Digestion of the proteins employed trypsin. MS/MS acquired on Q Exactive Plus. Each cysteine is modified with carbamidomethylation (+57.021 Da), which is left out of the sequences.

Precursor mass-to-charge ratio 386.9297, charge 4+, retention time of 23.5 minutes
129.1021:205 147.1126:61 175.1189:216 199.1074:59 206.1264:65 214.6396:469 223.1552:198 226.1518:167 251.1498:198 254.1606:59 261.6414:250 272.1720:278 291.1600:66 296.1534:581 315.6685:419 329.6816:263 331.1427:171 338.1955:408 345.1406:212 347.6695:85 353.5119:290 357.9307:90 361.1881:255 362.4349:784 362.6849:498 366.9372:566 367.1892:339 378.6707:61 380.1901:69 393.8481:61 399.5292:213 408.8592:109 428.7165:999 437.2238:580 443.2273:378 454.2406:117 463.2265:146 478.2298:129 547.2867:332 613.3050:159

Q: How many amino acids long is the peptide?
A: Length: 12 residues.

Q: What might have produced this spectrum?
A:
#1 HLDRS[Phospho]PESDRPR (0.99)

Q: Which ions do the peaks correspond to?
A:
428.7165 → y7++
362.4349 → parent-H3PO4++++
296.1534 → b5-H3PO4++
362.6849 → parent-H3PO4++++ 13C
214.6396 → y3++
315.6685 → y5++
272.1720 → y2+
261.6414 → b4++
175.1189 → y1+
345.1406 → b5++
223.1552 → a2+
251.1498 → b2+
613.3050 → y5-NH3+
463.2265 → y8-H3PO4++
380.1901 → y6++
206.1264 → y3-NH3++
393.8481 → y9+++
254.1606 → y2-H2O+

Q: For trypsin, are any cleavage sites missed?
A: 1: after R4.

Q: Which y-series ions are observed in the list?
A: y1, y2, y3, y5, y6, y7 and y9.